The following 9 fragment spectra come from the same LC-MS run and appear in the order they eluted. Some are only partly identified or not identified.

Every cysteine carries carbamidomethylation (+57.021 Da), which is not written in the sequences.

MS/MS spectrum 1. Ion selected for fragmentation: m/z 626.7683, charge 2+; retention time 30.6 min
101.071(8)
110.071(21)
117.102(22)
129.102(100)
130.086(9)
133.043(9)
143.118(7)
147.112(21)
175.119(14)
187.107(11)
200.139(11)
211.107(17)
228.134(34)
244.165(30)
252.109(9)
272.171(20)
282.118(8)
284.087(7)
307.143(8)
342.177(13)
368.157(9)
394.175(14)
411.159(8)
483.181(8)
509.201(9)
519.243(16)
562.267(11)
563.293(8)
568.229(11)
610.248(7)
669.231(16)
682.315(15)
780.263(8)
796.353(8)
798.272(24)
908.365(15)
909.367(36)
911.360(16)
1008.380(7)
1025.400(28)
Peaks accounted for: 147.11 y1, 307.14 y2, 394.18 y3, 509.20 y4, 669.23 y5, 798.27 y6, 911.36 y7, 1025.40 y8, 228.13 b2, 342.18 b3, 129.10 y1-18, 130.09 y1-17, 780.26 y6-18, 1008.38 y8-17, 568.23 y9-18^2+, 211.11 b2-17, 200.14 a2, 101.07 Q immonium, 133.04 C(cam) immonium
Assignment: VQNIECDSCK, probability 0.99
Monoisotopic mass: 1251.5224 Da
Mass error: -0.3 ppm
Protein match: Protein FAM185A (Fam185a, Q7TPD2)
Organism: Mus musculus
Measured neutral mass: 1251.522 Da

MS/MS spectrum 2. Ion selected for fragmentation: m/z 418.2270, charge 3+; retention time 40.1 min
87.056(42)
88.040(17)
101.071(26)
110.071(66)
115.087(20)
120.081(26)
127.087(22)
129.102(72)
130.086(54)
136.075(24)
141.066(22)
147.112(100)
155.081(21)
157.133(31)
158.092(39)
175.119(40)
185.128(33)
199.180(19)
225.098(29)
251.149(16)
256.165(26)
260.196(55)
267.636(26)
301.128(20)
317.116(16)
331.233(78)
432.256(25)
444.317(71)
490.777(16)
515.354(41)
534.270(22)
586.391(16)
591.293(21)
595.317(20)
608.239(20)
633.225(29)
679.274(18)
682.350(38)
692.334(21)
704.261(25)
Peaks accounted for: 147.11 y1, 260.20 y2, 331.23 y3, 444.32 y4, 515.35 y5, 586.39 y6, 490.78 y9^2+, 129.10 y1-18, 130.09 y1-17, 87.06 a1, 158.09 a2, 157.13 int. AI-28, 185.13 int. AI, 225.10 int. SH, 256.17 int. AAI, 101.07 Q immonium, 110.07 H immonium
Assignment: NASHEQAAIALK, probability 0.99
Monoisotopic mass: 1251.6571 Da
Mass error: +1.6 ppm
Protein match: Disks large homolog 4 (Dlg4, Q62108)
Organism: Mus musculus
Measured neutral mass: 1251.659 Da

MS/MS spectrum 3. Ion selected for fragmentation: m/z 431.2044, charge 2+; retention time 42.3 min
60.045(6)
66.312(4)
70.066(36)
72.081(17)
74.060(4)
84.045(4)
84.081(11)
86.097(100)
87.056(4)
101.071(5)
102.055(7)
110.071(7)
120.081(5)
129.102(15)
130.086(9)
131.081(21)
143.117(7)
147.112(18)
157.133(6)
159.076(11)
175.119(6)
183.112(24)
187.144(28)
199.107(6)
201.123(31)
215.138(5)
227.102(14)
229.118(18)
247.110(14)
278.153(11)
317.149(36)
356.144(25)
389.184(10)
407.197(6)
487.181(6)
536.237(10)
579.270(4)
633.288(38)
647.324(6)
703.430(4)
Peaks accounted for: 147.11 y1, 278.15 y2, 407.20 y3, 536.24 y4, 633.29 y5, 317.15 y5^2+, 229.12 b2, 129.10 y1-18, 130.09 y1-17, 389.18 y3-18, 201.12 a2, 199.11 int. PE-28, 227.10 int. PE, 356.14 int. PEE, 487.18 int. PEEM, 70.07 P immonium, 84.05 E-18 immonium, 84.08 K-17 immonium, 86.10 L/I immonium, 102.06 E immonium
Assignment: LDPEEMK, probability 0.99
Monoisotopic mass: 860.3950 Da
Mass error: -0.8 ppm
Protein match: Mitochondrial import receptor subunit TOM5 homolog (Tomm5, B1AXP6)
Organism: Mus musculus
Measured neutral mass: 860.394 Da

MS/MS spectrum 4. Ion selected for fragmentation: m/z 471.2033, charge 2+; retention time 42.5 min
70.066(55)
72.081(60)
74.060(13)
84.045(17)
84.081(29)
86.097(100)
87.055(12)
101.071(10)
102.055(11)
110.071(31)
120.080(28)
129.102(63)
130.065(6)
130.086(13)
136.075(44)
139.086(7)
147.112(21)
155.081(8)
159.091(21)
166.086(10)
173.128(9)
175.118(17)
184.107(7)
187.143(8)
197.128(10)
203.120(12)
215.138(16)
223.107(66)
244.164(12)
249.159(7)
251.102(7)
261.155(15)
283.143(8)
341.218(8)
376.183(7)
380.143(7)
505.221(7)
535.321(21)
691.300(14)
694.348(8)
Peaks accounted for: 147.11 y1, 261.16 y2, 376.18 y3, 505.22 y4, 691.30 y5, 251.10 b2, 129.10 y1-18, 130.09 y1-17, 223.11 a2, 84.05 E-18 immonium, 84.08 K-17 immonium, 87.06 N immonium, 102.06 E immonium, 136.08 Y immonium, 159.09 W immonium
Assignment: SYWEDNK, probability 0.99
Monoisotopic mass: 940.3927 Da
Mass error: -0.7 ppm
Protein match: Carboxypeptidase E (Cpe, Q00493)
Organism: Mus musculus
Measured neutral mass: 940.392 Da

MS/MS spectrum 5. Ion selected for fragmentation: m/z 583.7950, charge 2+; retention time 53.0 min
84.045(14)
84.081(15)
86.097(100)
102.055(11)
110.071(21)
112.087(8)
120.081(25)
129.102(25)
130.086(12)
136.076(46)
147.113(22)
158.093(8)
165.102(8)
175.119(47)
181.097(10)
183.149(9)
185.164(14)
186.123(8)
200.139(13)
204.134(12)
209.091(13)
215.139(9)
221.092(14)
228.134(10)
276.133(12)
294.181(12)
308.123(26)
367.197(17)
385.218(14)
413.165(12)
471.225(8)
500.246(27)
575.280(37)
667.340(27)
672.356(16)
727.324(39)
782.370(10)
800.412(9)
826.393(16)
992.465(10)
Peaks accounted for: 175.12 y1, 667.34 y5, 782.37 y6, 385.22 b3, 500.25 b4, 992.47 b8, 158.09 y1-17, 575.28 parent-17^2+, 84.05 E-18 immonium, 86.10 L/I immonium, 102.06 E immonium, 112.09 R-17 immonium, 136.08 Y immonium
Assignment: RLDDYSLER, probability 0.90
Monoisotopic mass: 1165.5728 Da
Mass error: +2.3 ppm
Protein match: Voltage-dependent P/Q-type calcium channel subunit alpha-1A (Cacna1a, P97445)
Organism: Mus musculus
Measured neutral mass: 1165.575 Da

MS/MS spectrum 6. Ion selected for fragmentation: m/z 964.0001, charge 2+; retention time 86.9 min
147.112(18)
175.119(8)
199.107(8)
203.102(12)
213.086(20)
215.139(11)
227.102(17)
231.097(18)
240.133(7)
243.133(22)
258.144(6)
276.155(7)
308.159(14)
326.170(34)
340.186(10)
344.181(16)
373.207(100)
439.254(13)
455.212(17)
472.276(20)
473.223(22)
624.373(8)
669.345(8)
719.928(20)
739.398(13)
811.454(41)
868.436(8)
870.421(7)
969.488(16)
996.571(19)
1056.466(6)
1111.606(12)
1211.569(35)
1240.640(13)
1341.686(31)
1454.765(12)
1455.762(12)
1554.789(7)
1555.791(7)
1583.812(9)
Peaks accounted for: 147.11 y1, 276.16 y2, 373.21 y3, 472.28 y4, 811.45 y7, 996.57 y9, 1111.61 y10, 1240.64 y11, 1341.69 y12, 1454.77 y13, 1583.81 y14, 231.10 b2, 344.18 b3, 473.22 b4, 1554.79 b14, 258.14 y2-18, 213.09 b2-18, 326.17 b3-18, 455.21 b4-18, 669.35 b6-18, 203.10 a2, 199.11 int. PE-28, 215.14 int. TI, 227.10 int. PE, 243.13 int. IE, 340.19 int. PLE, 439.25 int. PLEV, 1455.76 y13 iso1, 1555.79 b14 iso1
Assignment: ETIELTEDGKPLEVPEK, probability 0.99
Monoisotopic mass: 1925.9834 Da
Mass error: +1.2 ppm
Protein match: Vesicular glutamate transporter 2 (Slc17a6, Q8BLE7)
Organism: Mus musculus
Measured neutral mass: 1925.986 Da

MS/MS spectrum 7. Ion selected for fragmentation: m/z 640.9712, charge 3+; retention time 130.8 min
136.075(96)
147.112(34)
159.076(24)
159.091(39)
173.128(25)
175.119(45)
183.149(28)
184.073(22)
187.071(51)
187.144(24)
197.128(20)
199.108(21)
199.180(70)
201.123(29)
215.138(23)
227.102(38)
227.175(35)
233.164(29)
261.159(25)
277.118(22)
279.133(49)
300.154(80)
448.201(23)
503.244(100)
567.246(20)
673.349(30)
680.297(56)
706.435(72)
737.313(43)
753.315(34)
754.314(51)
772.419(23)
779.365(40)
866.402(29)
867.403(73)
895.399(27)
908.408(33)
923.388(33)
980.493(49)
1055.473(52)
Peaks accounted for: 147.11 y1, 503.24 y5, 673.35 y7, 772.42 y8, 680.30 b5, 737.31 b6, 923.39 b7, 300.15 y6-17^2+, 980.49 y10-18, 895.40 a7, 159.09 W immonium
Assignment: (pyro)-QFHFHGWPEVGIPSDGK, probability 0.90
Monoisotopic mass: 1919.8955 Da
Mass error: -1.9 ppm
Protein match: Receptor-type tyrosine-protein phosphatase alpha (Ptpra, P18052)
Organism: Mus musculus
Measured neutral mass: 1919.892 Da

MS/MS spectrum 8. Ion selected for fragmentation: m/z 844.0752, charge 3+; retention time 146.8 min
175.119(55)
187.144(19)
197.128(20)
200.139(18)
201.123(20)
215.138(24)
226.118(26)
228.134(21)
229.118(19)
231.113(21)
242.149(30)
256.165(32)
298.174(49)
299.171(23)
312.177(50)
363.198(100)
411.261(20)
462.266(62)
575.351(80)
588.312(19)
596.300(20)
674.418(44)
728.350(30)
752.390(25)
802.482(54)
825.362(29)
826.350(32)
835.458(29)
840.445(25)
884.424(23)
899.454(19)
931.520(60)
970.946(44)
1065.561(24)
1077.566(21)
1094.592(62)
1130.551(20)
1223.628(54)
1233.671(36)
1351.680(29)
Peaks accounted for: 175.12 y1, 312.18 y2, 884.42 y8, 1130.55 y10, 970.95 y17^2+, 231.11 b2-18
Assignment: FTVELPDCSLTHFVLGDATDHR, probability 0.60; else other, probability 0.40
Measured neutral mass: 2529.204 Da

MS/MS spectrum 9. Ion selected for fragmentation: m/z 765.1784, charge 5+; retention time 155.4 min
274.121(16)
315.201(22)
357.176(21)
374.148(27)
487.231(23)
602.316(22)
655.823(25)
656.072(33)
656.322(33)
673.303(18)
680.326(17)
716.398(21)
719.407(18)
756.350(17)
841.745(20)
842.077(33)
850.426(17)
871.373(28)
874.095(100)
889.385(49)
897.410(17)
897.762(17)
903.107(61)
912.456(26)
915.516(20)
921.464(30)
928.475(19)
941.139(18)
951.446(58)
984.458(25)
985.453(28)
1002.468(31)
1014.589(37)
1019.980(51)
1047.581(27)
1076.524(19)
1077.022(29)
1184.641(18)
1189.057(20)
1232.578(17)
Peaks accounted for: 315.20 y3, 719.41 y6, 1047.58 y10, 1184.64 y11, 951.45 y17^2+, 1019.98 y18^2+, 680.33 y18^3+, 1076.52 y19^2+, 874.10 y24^3+, 903.11 y25^3+, 374.15 b3, 487.23 b4, 673.30 b5, 889.39 b7, 1002.47 b8, 871.37 b7-18, 984.46 b8-18, 985.45 b8-17, 274.12 int. CL, 1077.02 y19^2+ iso1
Assignment: NVCLWDTLISPGNSLIHGFTCHDHGATVLQYAPK, probability 0.90
Monoisotopic mass: 3820.8454 Da
Mass error: +2.7 ppm
Protein match: DmX-like protein 2 (Dmxl2, Q8BPN8)
Organism: Mus musculus
Measured neutral mass: 3820.856 Da

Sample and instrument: The sample was sourced from Mus musculus. Recorded for this sample: genotype: wild type. The protease used was trypsin. Instrument: Q Exactive Plus; fragmentation: HCD.